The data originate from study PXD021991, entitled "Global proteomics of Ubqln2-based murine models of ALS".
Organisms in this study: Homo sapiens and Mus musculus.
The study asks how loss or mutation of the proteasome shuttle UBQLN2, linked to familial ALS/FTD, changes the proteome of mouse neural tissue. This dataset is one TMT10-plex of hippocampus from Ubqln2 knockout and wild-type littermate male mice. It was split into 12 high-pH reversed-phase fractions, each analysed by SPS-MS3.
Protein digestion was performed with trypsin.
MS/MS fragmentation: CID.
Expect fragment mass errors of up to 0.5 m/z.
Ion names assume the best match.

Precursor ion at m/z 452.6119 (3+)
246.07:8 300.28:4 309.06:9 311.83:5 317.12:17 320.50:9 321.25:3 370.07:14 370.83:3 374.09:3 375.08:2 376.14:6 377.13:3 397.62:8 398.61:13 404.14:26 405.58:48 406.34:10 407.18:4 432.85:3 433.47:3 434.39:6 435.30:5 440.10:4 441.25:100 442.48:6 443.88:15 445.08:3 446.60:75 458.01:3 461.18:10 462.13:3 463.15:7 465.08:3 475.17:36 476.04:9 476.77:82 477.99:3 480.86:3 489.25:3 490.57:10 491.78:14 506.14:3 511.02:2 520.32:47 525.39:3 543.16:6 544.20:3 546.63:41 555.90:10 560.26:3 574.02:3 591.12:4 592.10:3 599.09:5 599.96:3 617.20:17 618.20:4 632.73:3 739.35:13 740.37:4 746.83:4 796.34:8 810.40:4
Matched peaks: {"246.07": "y2 +AR", "317.12": "y3 +A", "404.14": "y4 +S", "475.17": "y5 +A", "617.20": "y7 +AA", "309.06": "y7^2", "739.35": "b5", "810.40": "b6 +A", "405.58": "b6^2", "441.25": "b7^2 +A", "476.77": "b8^2 +A", "520.32": "b9^2 +S", "555.90": "b10^2 +A", "398.61": "y9-NH3^2 or y9-H2O^2", "446.60": "p-H2O^3", "476.04": "y5 13C", "618.20": "y7 13C", "740.37": "b5 13C"}
Top candidate: [+229.1629]-LLSPVAAASAAR, confident, 99%
Elemental formula: C57[13C]4H107N16[15N]O17; Monoisotopic mass: 1354.8135 Da; Precursor mass error: +0.2 ppm; Explained intensity: 66%; Cleavages seen: 6 of 11; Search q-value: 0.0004; Protein's organism: Mus musculus; Neutral mass: 1354.814 Da; Residues whose order the peaks leave open: L1-V5, A11-R12